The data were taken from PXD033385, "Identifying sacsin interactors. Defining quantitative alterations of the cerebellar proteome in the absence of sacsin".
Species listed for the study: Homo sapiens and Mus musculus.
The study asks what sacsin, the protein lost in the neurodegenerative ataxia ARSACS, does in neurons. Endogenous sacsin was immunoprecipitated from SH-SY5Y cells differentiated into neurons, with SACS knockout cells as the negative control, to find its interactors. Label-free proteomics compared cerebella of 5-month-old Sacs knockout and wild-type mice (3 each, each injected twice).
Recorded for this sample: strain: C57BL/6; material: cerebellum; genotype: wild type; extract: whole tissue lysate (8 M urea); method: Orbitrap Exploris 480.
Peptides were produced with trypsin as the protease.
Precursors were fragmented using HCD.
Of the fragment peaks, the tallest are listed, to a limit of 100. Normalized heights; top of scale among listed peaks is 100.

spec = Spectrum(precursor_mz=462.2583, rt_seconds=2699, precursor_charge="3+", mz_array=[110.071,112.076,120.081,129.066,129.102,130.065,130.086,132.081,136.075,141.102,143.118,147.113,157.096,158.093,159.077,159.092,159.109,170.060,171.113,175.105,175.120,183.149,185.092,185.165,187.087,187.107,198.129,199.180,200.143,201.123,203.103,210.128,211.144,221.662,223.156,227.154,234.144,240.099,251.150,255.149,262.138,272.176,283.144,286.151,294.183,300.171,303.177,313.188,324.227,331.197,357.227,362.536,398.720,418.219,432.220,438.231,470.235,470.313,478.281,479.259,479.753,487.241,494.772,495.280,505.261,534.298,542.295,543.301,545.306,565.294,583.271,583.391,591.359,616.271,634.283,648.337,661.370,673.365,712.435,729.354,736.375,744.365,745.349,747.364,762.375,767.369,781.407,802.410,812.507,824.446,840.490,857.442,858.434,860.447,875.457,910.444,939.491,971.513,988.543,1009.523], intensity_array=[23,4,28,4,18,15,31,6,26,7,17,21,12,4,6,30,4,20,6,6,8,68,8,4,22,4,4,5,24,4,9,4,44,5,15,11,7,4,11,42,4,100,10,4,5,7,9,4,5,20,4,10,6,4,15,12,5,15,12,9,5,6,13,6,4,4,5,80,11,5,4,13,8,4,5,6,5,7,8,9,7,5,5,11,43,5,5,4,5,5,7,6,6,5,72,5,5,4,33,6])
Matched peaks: {"y1-H2O": 129.102, "y1-NH3": 130.086, "y1": 147.113, "immonium W": 159.092, "y2": 262.138, "a2": 272.176, "b2": 300.171, "int. IPL": 324.227, "y9(3+)": 362.536, "y7(2+)": 438.231, "y8(2+)": 494.772, "y9-H2O(2+)": 534.298, "y9(2+)": 543.301, "y5": 648.337, "y6-H2O": 744.365, "y6-NH3": 745.349, "y6": 762.375, "y7-H2O": 857.442, "y7-NH3": 858.434, "y7": 875.457, "y8-NH3": 971.513, "y8": 988.543}
Leading candidate: WIPLINERTDK
Chance of being right: 0.99
Mods: none | Formula: C63H101N17O18 | Theoretical neutral mass: 1383.7510 Da | Precursor error: +1.5 ppm | Intensity explained: 40% | Precursor neutral mass: 1383.753 Da | Stretches of unproven order: W1-I2, E7-T9